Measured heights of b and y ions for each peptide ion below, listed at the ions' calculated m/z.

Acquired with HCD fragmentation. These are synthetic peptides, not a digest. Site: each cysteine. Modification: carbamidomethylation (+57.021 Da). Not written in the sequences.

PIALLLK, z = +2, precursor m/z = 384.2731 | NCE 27
BEGIN PEAKS
147.113 Th / 29 y1
211.144 Th / 31 b2
260.197 Th / 17 y2
279.205 Th / 1 y5++
282.181 Th / 15 b3
335.747 Th / 1 y6++
373.281 Th / 10 y3
395.265 Th / 23 b4
486.365 Th / 8 y4
508.349 Th / 20 b5
557.402 Th / 100 y5
621.433 Th / 2 b6
670.486 Th / 41 y6
END PEAKS

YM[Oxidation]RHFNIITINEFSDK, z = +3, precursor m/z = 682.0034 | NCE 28
BEGIN PEAKS
147.113 Th / 6 y1
262.140 Th / 4 y2
302.637 Th / 1 b4++
349.172 Th / 11 y3
376.171 Th / 7 b5++
433.192 Th / 82 b6++
477.232 Th / 3 y8++
489.734 Th / 100 b7++
496.240 Th / 14 y4
533.774 Th / 3 y9++
546.276 Th / 34 b8++
596.800 Th / 15 b9++
604.266 Th / 11 b4
625.283 Th / 7 y5
653.342 Th / 2 b10++
710.364 Th / 4 b11++
739.326 Th / 30 y6
751.334 Th / 5 b5
774.885 Th / 7 b12++
848.419 Th / 1 b13++
852.410 Th / 26 y7
865.377 Th / 8 b6
867.452 Th / 4 y14++
949.449 Th / 1 b15++
953.457 Th / 96 y8
978.461 Th / 12 b7
1066.542 Th / 42 y9
1091.546 Th / 6 b8
1179.626 Th / 6 y10
1293.668 Th / 3 y11
END PEAKS

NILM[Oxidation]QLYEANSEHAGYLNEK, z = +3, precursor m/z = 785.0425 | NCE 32
BEGIN PEAKS
147.113 Th / 17 y1
228.134 Th / 100 b2
276.155 Th / 12 y2
341.218 Th / 39 b3
390.198 Th / 31 y3
466.235 Th / 11 y8++
488.254 Th / 16 b4
503.282 Th / 18 y4
574.273 Th / 6 y10++
616.312 Th / 5 b5
631.294 Th / 12 y11++
666.346 Th / 6 y5
666.813 Th / 24 y12++
723.367 Th / 35 y6
729.396 Th / 7 b6
731.334 Th / 27 y13++
794.404 Th / 29 y7
812.866 Th / 58 y14++
869.408 Th / 37 y15++
925.923 Th / 11 b16++
931.463 Th / 28 y8
933.437 Th / 22 y16++
1006.955 Th / 13 y17++
1060.506 Th / 9 y9
1063.497 Th / 13 y18++
1147.538 Th / 15 y10
1261.581 Th / 17 y11
1332.618 Th / 22 y12
1461.661 Th / 19 y13
1624.724 Th / 18 y14
END PEAKS

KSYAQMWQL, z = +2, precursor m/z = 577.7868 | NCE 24
BEGIN PEAKS
132.102 Th / 53 y1
260.160 Th / 26 y2
446.240 Th / 25 y3
448.210 Th / 28 b7++
512.239 Th / 39 b8++
709.334 Th / 100 b6
895.413 Th / 83 b7
1023.472 Th / 89 b8
END PEAKS

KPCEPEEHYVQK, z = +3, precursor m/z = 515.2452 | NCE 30
BEGIN PEAKS
147.113 Th / 39 y1
226.155 Th / 13 b2
275.171 Th / 11 y2
337.685 Th / 28 y5++
374.240 Th / 12 y3
402.206 Th / 15 y6++
504.216 Th / 47 b8++
537.303 Th / 30 y4
585.748 Th / 42 b9++
635.282 Th / 61 b10++
659.790 Th / 22 y10++
674.362 Th / 16 y5
699.311 Th / 31 b11++
708.317 Th / 100 y11++
741.324 Th / 21 b6
870.366 Th / 31 b7
1029.500 Th / 22 y8
END PEAKS

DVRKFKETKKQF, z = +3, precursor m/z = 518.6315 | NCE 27
BEGIN PEAKS
166.086 Th / 32 y1
294.145 Th / 17 y2
326.195 Th / 18 y5++
387.735 Th / 100 b6++
390.716 Th / 12 y6++
422.240 Th / 13 y3
452.256 Th / 54 b7++
454.764 Th / 14 y7++
499.299 Th / 18 b4
502.780 Th / 11 b8++
528.298 Th / 17 y8++
566.827 Th / 31 b9++
630.875 Th / 91 b10++
646.367 Th / 10 b5
651.382 Th / 30 y5
694.904 Th / 48 b11++
774.462 Th / 13 b6
780.425 Th / 37 y6
903.505 Th / 11 b7
END PEAKS

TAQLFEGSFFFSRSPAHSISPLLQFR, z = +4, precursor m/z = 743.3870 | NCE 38
BEGIN PEAKS
173.092 Th / 66 b2
175.119 Th / 87 y1
301.151 Th / 58 b3
322.187 Th / 12 y2
414.235 Th / 10 b4
450.246 Th / 12 y3
563.330 Th / 16 y4
599.341 Th / 7 y10++
676.414 Th / 8 y5
747.367 Th / 7 b7
773.467 Th / 100 y6
848.468 Th / 18 y15++
860.499 Th / 99 y7
922.002 Th / 21 y16++
973.583 Th / 45 y8
995.536 Th / 23 y17++
1060.615 Th / 70 y9
1069.071 Th / 11 y18++
1112.587 Th / 18 y19++
1205.619 Th / 27 y21++
1279.153 Th / 12 y22++
1365.764 Th / 11 y12
1452.796 Th / 9 y13
END PEAKS

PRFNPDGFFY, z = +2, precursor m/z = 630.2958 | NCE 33
BEGIN PEAKS
182.081 Th / 31 y1
254.161 Th / 4 b2
329.150 Th / 42 y2
364.180 Th / 3 b6++
392.690 Th / 12 b7++
401.230 Th / 1 b3
466.225 Th / 9 b8++
515.273 Th / 20 b4
727.352 Th / 23 b6
745.319 Th / 3 y6
784.374 Th / 63 b7
931.442 Th / 100 b8
1078.510 Th / 18 b9
END PEAKS